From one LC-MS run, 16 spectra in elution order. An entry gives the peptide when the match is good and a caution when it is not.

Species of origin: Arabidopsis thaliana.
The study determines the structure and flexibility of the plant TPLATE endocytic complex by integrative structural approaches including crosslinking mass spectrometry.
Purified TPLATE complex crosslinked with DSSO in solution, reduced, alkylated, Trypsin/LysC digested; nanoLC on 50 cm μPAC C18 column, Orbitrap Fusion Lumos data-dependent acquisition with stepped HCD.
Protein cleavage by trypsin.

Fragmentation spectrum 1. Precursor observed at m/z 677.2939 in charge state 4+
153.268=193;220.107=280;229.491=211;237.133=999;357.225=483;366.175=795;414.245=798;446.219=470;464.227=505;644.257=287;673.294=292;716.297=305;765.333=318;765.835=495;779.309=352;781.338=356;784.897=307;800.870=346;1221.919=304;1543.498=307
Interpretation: VHEPGSHNQEEGIDVNNANNHEHE
ID confidence: tentative
Also possible: nothing close
Peak identities: 237.133 b2, 366.175 b3, 765.333 b14^2, 765.835 b14^2 13C, 779.309 y6

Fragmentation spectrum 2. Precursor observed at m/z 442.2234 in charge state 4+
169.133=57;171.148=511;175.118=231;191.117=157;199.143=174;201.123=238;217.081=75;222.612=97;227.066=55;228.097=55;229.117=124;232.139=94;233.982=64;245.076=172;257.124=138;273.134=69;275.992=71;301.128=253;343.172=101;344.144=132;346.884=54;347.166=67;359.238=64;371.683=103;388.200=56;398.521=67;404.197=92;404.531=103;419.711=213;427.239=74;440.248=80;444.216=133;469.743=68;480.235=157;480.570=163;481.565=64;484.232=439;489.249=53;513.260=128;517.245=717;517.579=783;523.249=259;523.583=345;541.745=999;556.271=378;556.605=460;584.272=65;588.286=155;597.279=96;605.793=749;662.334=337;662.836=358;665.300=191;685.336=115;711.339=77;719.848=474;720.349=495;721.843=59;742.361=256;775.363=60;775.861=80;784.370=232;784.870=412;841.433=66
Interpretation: VVEDLKDESEQYRR
ID confidence: confident
Also possible: nothing close
Peak identities: 171.148 a2, 175.118 y1, 199.143 b2, 201.123 VE-CO internal, 217.081 ES internal, 227.066 ED-H2O internal, 229.117 VE internal, 245.076 ED internal, 344.144 VED internal, 404.197 y9^3, 404.531 y9^3 13C, 419.711 y6^2, 480.235 y11^3, 480.570 y11^3 13C, 484.232 y7^2, 523.249 y12^3, 523.583 y12^3 13C, 541.745 y8^2, 556.271 y13^3, 556.605 y13^3 13C, 597.279 y9-NH3^2, 605.793 y9^2, 662.334 y10^2, 662.836 y10^2 13C, 711.339 y11-NH3^2, 719.848 y11^2, 720.349 y11^2 13C, 775.363 y12-H2O^2, 775.861 y12-NH3^2, 784.370 y12^2, 784.870 y12^2 13C
Another precursor seems to contribute: YHSPVGPFHER, charge 3, m/z 442.55; its peaks: 301.128 b2, 588.286 y4, 685.336 y5, 742.361 y6, 841.433 y7

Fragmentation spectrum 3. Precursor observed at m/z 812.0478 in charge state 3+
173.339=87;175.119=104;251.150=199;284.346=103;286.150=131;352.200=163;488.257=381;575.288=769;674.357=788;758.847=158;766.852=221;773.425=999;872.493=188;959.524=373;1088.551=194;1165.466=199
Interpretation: IHTASGTTTDNSC[Carbamidomethyl]ESVVVSGQQR
ID confidence: fairly confident
Also possible: nothing close
Peak identities: 175.119 y1, 251.150 b2, 286.150 y2-NH3, 352.200 b3, 488.257 y4, 575.288 y5, 674.357 y6, 773.425 y7, 872.493 y8, 959.524 y9

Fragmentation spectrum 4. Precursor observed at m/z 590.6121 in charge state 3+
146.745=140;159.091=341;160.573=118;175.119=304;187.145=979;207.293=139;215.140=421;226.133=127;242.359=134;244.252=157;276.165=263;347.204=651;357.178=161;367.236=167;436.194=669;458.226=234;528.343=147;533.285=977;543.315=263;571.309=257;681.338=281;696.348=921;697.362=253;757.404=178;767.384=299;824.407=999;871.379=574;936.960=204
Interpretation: TIENIC[Carbamidomethyl]SQGAYWATR
ID confidence: confident
Also possible: nothing close
Peak identities: 159.091 imm W, 175.119 y1, 187.145 a2, 215.140 b2, 276.165 y2, 347.204 y3, 357.178 IEN internal, 458.226 b4, 533.285 y4, 543.315 a5, 571.309 b5, 696.348 y5, 767.384 y6, 824.407 y7

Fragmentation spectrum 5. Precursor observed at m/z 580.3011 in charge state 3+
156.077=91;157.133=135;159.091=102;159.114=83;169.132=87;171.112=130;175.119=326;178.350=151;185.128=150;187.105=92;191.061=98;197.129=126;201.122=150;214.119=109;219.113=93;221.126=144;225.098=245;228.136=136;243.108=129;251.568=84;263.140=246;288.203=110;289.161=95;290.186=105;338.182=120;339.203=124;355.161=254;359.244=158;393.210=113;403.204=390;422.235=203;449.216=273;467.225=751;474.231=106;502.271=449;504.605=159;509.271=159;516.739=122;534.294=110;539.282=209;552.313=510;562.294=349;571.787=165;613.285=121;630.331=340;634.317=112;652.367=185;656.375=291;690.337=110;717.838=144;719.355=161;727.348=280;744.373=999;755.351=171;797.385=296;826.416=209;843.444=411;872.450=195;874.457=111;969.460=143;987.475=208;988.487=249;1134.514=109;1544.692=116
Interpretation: YSQFSLAVVNQVNNR
ID confidence: confident
Also possible: nothing close
Peak identities: 175.119 y1, 289.161 y2, 403.204 y3, 502.271 y4, 630.331 y5, 727.348 y6-NH3, 744.373 y6, 797.385 b7, 826.416 y7-NH3, 843.444 y7

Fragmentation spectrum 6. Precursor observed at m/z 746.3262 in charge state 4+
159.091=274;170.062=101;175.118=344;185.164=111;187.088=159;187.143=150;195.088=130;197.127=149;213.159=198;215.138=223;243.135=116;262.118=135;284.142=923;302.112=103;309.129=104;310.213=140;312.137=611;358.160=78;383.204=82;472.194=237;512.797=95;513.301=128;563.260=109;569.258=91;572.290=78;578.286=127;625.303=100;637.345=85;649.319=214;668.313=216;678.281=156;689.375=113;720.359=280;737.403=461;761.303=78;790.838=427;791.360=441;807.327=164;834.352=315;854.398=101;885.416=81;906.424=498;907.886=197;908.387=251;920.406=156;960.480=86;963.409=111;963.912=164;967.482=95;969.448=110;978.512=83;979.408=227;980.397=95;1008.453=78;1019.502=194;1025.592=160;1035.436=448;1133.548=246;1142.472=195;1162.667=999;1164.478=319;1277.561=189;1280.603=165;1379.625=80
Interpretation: GHNYPVWDAQFSPFGHYFASC[Carbamidomethyl]SHDR
ID confidence: confident
Also possible: nothing close
Peak identities: 159.091 imm W, 175.118 y1, 195.088 b2, 309.129 b3, 472.194 b4, 668.313 b6, 761.303 y6, 790.838 y13^2, 834.352 y14^2, 854.398 b7, 907.886 y15^2, 908.387 y15^2 13C, 963.409 y16-NH3^2, 963.912 y16-NH3^2 13C, 979.408 y8, 1142.472 y9

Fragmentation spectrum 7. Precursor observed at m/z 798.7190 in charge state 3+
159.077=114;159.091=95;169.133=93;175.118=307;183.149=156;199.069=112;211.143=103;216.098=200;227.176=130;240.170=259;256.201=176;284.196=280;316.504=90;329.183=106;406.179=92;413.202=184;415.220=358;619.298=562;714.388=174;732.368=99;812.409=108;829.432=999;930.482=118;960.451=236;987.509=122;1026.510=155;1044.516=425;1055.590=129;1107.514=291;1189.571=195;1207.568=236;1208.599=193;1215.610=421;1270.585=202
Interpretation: ESAPSLDTIC[Carbamidomethyl]LYGGTPIGQQMR
ID confidence: fairly confident
Also possible: nothing close
Peak identities: 159.077 SA internal, 175.118 y1, 183.149 PI-CO internal, 199.069 b2-H2O, 211.143 PI internal, 216.098 GGT internal, 413.202 PSLD internal, 415.220 y7^2, 619.298 y5, 732.368 y6, 812.409 y7-NH3, 829.432 y7, 930.482 y8, 987.509 y9, 1026.510 y10-H2O, 1044.516 y10, 1189.571 y11-H2O, 1207.568 y11

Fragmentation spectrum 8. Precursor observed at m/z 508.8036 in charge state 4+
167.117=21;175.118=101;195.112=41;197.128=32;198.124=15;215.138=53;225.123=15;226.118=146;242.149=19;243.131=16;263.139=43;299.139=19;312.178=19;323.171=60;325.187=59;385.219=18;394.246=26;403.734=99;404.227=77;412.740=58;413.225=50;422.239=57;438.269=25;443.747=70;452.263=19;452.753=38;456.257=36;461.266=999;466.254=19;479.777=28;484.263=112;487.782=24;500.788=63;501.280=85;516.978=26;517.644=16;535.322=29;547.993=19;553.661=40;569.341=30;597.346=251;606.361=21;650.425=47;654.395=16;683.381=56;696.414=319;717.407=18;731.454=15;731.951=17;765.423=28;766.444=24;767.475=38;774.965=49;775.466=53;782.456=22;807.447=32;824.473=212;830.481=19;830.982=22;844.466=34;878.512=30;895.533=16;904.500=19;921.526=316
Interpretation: ELLQSSLRPILVNLAHTK
ID confidence: fairly confident
Also possible: nothing close
Peak identities: 215.138 a2, 225.123 b2-H2O, 243.131 b2, 385.219 y3, 456.257 y4, 516.978 y14^3, 569.341 y5, 683.381 y6, 731.454 y13^2, 731.951 y13^2 13C, 765.423 y7-NH3, 766.444 y14-NH3^2, 774.965 y14^2, 775.466 y14^2 13C, 782.456 y7, 830.481 y15-NH3^2, 830.982 y15-NH3^2 13C, 878.512 y8-NH3, 895.533 y8

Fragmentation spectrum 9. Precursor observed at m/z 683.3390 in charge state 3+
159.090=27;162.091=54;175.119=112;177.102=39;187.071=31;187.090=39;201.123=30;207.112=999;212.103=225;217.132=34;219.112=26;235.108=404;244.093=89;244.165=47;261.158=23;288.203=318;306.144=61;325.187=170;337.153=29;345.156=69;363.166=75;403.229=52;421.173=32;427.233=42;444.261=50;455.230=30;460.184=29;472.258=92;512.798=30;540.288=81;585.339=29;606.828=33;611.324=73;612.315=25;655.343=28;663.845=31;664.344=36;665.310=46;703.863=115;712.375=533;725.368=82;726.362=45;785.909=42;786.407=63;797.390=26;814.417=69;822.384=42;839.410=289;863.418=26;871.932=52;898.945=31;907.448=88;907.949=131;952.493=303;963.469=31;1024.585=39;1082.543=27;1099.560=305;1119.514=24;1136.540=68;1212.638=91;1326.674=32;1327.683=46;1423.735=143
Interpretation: SFADGFPNLFINNAHDIR
ID confidence: confident
Also possible: nothing close
Peak identities: 175.119 y1, 187.071 AD internal, 207.112 a2, 212.103 PN internal, 219.112 FA internal, 235.108 b2, 244.093 ADG internal, 261.158 LF internal, 288.203 y2, 306.144 b3, 325.187 PNL internal, 403.229 y3, 421.173 b4, 460.184 b5-H2O, 472.258 FPNL internal, 540.288 y4, 585.339 PNLFI internal, 606.828 y10^2, 611.324 y5, 663.845 y11^2, 664.344 y11^2 13C, 703.863 y12-NH3^2, 712.375 y12^2, 725.368 y6, 785.909 y13^2, 786.407 y13^2 13C, 814.417 y14^2, 822.384 y7-NH3, 839.410 y7, 863.418 y15-NH3^2, 871.932 y15^2, 898.945 y16-NH3^2, 907.448 y16^2, 907.949 y16^2 13C, 952.493 y8, 1082.543 y9-NH3, 1099.560 y9, 1212.638 y10, 1423.735 y12

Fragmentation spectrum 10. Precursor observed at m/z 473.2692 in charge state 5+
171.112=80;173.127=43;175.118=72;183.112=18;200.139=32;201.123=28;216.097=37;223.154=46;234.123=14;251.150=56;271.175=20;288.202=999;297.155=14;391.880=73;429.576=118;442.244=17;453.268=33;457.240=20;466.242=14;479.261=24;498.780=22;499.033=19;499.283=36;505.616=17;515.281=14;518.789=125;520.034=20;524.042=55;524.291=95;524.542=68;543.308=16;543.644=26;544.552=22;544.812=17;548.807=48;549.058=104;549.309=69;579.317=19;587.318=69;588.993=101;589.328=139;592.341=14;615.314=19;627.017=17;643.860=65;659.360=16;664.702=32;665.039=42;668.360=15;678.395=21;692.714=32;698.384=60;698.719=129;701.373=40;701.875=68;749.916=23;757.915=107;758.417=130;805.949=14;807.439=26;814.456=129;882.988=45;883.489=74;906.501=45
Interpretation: AVVTNLHLLDLHMQVSLFRR
ID confidence: confident
Also possible: nothing close
Peak identities: 171.112 b2, 175.118 y1, 391.880 y9^3, 429.576 y10^3, 453.268 y7^2, 466.242 TNLH internal, 479.261 HLLD internal, 505.616 y12^3, 518.789 y8^2, 543.308 y13^3, 543.644 y13^3 13C, 587.318 y9^2, 588.993 y14^3, 589.328 y14^3 13C, 643.860 y10^2, 664.702 y16^3, 665.039 y16^3 13C, 698.384 y17^3, 698.719 y17^3 13C, 701.373 y11^2, 701.875 y11^2 13C, 757.915 y12^2, 758.417 y12^2 13C, 805.949 y13-NH3^2, 814.456 y13^2, 882.988 y14^2, 883.489 y14^2 13C

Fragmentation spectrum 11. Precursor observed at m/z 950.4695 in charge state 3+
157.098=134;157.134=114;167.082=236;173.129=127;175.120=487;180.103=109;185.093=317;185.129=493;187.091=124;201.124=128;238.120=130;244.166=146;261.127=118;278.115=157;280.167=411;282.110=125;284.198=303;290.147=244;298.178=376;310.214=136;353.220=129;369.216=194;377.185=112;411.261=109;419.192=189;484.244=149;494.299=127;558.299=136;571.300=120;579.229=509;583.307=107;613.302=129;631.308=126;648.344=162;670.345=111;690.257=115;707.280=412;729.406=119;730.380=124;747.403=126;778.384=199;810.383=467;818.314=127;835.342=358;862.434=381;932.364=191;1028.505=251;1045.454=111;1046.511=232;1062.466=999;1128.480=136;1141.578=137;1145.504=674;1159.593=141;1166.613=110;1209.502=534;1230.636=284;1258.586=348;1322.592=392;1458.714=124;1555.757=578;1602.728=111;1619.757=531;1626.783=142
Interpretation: LAVYNSVDPSLAPSLLM[Oxidation]LNQQC[Carbamidomethyl]EDR
ID confidence: confident
Also possible: nothing close
Peak identities: 157.098 PS-CO internal, 157.134 a2, 167.082 PS-H2O internal, 173.129 SL-CO internal, 175.120 y1, 185.093 PS internal, 185.129 b2, 201.124 SL internal, 261.127 LM[Oxidation] internal, 278.115 YN internal, 280.167 PSL-H2O internal, 284.198 b3, 290.147 y2, 298.178 PSL internal, 369.216 PSLA internal, 377.185 VYN internal, 411.261 PSLL internal, 419.192 y3, 558.299 PSLLM[Oxidation] internal, 579.229 y4, 631.308 b6-NH3, 648.344 b6, 690.257 y5-NH3, 707.280 y5, 730.380 b7-NH3, 747.403 b7, 778.384 y13-CH4SO^2, 810.383 y13^2, 818.314 y6-NH3, 835.342 y6, 862.434 b8, 932.364 y7-NH3, 1028.505 b10-H2O, 1046.511 b10, 1062.466 y8, 1145.504 y9-CH4SO, 1159.593 b11, 1209.502 y9, 1230.636 b12, 1258.586 y10-CH4SO, 1322.592 y10, 1458.714 y12-CH4SO, 1555.757 y13-CH4SO, 1602.728 y13-NH3, 1619.757 y13

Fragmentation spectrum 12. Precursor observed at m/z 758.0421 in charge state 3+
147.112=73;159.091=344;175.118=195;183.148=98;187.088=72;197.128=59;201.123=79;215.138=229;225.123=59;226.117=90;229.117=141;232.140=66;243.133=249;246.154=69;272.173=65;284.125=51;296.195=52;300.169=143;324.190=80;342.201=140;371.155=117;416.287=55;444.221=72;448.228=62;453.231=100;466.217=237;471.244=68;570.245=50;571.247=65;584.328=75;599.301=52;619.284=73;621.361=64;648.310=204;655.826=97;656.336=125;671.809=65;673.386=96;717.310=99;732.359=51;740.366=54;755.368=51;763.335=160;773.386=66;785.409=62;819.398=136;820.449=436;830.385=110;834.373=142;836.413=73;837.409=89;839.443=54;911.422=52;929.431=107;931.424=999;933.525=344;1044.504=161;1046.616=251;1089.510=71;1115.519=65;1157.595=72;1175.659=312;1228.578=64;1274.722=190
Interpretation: IWVSAGEEGWLLPADAESWR
ID confidence: confident
Also possible: nothing close
Peak identities: 159.091 imm W, 175.118 y1, 272.173 a2, 284.125 PAD internal, 300.169 b2, 444.221 WVSA internal, 448.228 y3, 466.217 y8^2, 648.310 y5, 763.335 y6, 834.373 y7, 911.422 b9-H2O, 929.431 b9, 931.424 y8, 1044.504 y9, 1115.519 b10, 1157.595 y10, 1228.578 b11

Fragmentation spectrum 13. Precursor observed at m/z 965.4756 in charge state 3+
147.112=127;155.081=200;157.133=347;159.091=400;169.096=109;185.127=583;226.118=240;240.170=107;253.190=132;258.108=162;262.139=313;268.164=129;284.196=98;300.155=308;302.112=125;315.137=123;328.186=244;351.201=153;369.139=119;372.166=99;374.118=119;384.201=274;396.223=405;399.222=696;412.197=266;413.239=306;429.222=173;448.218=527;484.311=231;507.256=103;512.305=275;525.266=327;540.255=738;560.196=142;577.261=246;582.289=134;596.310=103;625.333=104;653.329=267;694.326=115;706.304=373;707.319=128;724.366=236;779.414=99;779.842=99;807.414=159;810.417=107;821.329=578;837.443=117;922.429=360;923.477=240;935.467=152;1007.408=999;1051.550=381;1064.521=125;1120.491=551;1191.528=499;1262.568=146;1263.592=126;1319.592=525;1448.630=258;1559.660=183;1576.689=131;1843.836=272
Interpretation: ALVDLPAGWQPGIQEGAALWDEEWDK
ID confidence: confident
Also possible: nothing close
Peak identities: 147.112 y1, 155.081 PG internal, 157.133 a2, 159.091 imm W, 169.096 PA internal, 185.127 b2, 226.118 QP internal, 258.108 QE internal, 262.139 y2, 268.164 PGI internal, 284.196 b3, 302.112 WD internal, 328.186 LVD internal, 372.166 GWQ internal, 374.118 DEE internal, 396.223 QPGI internal, 399.222 b4, 412.197 WQP internal, 448.218 y3, 484.311 a5, 512.305 b5, 525.266 PGIQE internal, 540.255 PAGWQ internal, 560.196 WDEE internal, 577.261 y4, 582.289 PGIQEG internal, 706.304 y5, 779.842 y13-H2O^2, 821.329 y6, 922.429 y16^2, 1007.408 y7, 1051.550 b10, 1120.491 y8, 1191.528 y9, 1262.568 y10, 1319.592 y11, 1448.630 y12, 1559.660 y13-NH3, 1576.689 y13, 1843.836 y16

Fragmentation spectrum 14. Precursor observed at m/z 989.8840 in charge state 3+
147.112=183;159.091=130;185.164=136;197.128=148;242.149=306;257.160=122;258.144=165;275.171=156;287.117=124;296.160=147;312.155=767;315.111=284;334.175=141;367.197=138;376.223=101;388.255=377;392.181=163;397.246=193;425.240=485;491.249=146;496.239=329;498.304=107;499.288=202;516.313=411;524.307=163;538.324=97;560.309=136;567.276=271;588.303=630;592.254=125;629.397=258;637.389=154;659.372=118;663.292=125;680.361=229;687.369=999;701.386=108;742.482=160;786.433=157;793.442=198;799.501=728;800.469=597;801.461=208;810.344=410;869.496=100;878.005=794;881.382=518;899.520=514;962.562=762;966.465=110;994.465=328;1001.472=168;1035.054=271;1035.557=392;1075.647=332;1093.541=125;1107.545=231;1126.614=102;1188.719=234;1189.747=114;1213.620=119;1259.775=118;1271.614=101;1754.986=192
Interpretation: IVPVDIYVPGC[Carbamidomethyl]PPTAEALLYGLLQLQK
ID confidence: confident
Also possible: nothing close
Peak identities: 147.112 y1, 185.164 a2, 197.128 VP internal, 242.149 LQ internal, 257.160 y2-H2O, 258.144 y2-NH3, 275.171 y2, 296.160 PPT internal, 312.155 PVD internal, 315.111 PGC[Carbamidomethyl] internal, 334.175 LYG internal, 367.197 PPTA internal, 376.223 IYV internal, 388.255 y3, 392.181 DIY internal, 425.240 PVDI internal, 491.249 VDIY internal, 496.239 PPTAE internal, 498.304 y4-H2O, 499.288 y4-NH3, 516.313 y4, 524.307 b5, 538.324 y9^2, 567.276 PPTAEA internal, 588.303 PVDIY internal, 629.397 y5, 637.389 b6, 687.369 PVDIYV internal, 742.482 y6, 799.501 y7, 869.496 y16-NH3^2, 878.005 y16^2, 899.520 b8, 962.562 y8, 1035.054 y19^2, 1035.557 y19^2 13C, 1075.647 y9, 1188.719 y10, 1213.620 b11, 1259.775 y11, 1754.986 y16

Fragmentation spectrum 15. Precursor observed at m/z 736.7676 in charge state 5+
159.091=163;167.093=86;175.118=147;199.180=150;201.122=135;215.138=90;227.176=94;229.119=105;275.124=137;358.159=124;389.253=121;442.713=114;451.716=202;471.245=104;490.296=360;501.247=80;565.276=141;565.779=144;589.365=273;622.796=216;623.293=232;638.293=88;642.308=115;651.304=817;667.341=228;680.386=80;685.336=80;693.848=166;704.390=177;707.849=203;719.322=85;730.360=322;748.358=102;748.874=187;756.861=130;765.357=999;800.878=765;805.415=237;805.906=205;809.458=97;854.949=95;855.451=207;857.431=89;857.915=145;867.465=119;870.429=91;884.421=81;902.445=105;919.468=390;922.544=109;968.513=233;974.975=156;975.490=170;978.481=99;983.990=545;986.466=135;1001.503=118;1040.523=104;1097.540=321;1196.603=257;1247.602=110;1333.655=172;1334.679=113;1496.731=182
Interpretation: HHELHFTVQDGIDAIEEVIYHVETYDVTTIR
ID confidence: confident
Also possible: nothing close
Peak identities: 175.118 y1, 201.122 TV internal, 215.138 TI internal, 229.119 ID internal, 275.124 b2, 358.159 EEV internal, 389.253 y3, 442.713 b7-H2O^2, 451.716 b7^2, 471.245 IEEV internal, 490.296 y4, 501.247 b8^2, 565.276 b9^2, 565.779 b9^2 13C, 589.365 y5, 622.796 b10^2, 623.293 b10^2 13C, 642.308 b11-H2O^2, 651.304 b11^2, 667.341 y11^2, 704.390 y6, 707.849 b12^2, 748.874 y12^2, 756.861 b13-NH3^2, 765.357 b13^2, 800.878 b14^2, 805.415 y13^2, 854.949 y14^2, 857.431 b15^2, 867.465 y7, 884.421 b7-H2O, 919.468 y15^2, 968.513 y8, 974.975 y16-H2O^2, 975.490 y16-NH3^2, 983.990 y16^2, 986.466 b17^2, 1001.503 b8, 1040.523 y17^2, 1097.540 y9, 1196.603 y10, 1333.655 y11, 1496.731 y12

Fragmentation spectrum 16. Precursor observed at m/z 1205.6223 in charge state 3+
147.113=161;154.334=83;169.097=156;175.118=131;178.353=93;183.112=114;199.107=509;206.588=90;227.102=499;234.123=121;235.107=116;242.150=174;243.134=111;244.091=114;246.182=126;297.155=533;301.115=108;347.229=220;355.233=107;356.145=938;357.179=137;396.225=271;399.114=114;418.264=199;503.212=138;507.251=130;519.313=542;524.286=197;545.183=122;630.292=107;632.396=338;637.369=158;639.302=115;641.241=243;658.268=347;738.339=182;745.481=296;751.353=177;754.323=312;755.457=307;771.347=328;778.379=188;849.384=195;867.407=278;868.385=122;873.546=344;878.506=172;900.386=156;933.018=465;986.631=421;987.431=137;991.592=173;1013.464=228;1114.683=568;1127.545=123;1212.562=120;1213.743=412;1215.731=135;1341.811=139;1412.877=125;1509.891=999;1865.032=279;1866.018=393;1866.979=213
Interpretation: IDNADELLESFLENFPEEPAQVQLQLLTATVK
ID confidence: confident
Also possible: nothing close
Peak identities: 147.113 y1, 169.097 PA internal, 199.107 PE-CO internal, 227.102 PE internal, 235.107 SF internal, 242.150 QL internal, 243.134 EL internal, 244.091 EN internal, 246.182 y2, 297.155 PAQ internal, 301.115 DNA internal, 347.229 y3, 355.233 LQL internal, 356.145 PEE internal, 357.179 LEN internal, 396.225 PAQV internal, 418.264 y4, 503.212 FPEE internal, 519.313 y5, 524.286 PAQVQ internal, 632.396 y6, 637.369 PAQVQL internal, 641.241 b6-NH3, 658.268 b6, 745.481 y7, 754.323 b7-NH3, 755.457 y14^2, 771.347 b7, 867.407 b8-NH3, 873.546 y8, 933.018 y17^2, 986.631 y9, 1013.464 b9, 1114.683 y10, 1213.743 y11, 1341.811 y12, 1509.891 y14, 1865.032 y17